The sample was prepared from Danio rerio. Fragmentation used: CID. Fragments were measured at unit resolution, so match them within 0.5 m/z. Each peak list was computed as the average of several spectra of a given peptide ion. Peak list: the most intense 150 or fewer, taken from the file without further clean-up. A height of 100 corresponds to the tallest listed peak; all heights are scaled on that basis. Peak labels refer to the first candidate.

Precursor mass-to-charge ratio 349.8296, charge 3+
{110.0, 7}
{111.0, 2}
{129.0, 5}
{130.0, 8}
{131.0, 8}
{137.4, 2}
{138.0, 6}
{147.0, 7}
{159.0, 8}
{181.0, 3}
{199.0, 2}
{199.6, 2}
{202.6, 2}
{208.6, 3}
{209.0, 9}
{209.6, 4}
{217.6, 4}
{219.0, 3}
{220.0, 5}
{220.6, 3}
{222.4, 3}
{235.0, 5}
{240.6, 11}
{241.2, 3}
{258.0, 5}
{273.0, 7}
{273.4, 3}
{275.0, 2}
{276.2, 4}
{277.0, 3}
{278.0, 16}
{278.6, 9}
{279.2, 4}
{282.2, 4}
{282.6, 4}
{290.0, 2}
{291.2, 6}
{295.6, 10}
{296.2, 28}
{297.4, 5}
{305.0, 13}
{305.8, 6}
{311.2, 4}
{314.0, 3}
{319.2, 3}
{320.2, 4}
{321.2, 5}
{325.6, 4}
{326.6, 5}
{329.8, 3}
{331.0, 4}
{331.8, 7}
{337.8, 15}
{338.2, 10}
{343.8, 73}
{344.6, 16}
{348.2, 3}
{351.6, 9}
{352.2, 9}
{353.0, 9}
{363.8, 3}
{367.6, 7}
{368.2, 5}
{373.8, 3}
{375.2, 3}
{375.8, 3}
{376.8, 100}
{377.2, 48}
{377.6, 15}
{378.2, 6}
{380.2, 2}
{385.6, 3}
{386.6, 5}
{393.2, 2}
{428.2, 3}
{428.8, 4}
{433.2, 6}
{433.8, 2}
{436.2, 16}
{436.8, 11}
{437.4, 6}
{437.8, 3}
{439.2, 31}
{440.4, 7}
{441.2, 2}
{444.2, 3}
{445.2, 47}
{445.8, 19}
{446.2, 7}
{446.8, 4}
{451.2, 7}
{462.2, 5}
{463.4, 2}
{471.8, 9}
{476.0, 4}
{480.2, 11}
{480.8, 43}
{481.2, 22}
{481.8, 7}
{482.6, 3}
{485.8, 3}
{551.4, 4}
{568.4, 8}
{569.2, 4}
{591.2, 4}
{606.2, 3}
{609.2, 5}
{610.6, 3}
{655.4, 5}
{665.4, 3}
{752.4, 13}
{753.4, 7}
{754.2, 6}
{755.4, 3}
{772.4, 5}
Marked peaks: [(439.2, "y3 +YEK"), (655.4, "y5 +SE"), (752.4, "y6 +P"), (376.8, "y6²⁺"), (445.2, "y7²⁺ +H"), (480.8, "y8²⁺ +A"), (159.0, "b2 +SA"), (296.2, "b3 +H"), (393.2, "b4 +P"), (480.2, "b5 +S"), (240.6, "b5²⁺"), (609.2, "b6 +E"), (305.0, "b6²⁺"), (772.4, "b7 +Y"), (436.2, "y7-H2O²⁺"), (471.8, "y8-H2O²⁺"), (278.0, "b3-H2O"), (343.8, "precursor-H2O³⁺"), (440.4, "y3 iso1"), (753.4, "y6 iso1")]
Proposed peptide: SAHPSEYEK
How sure: almost certain
Residues whose order the peaks leave open: E8-K9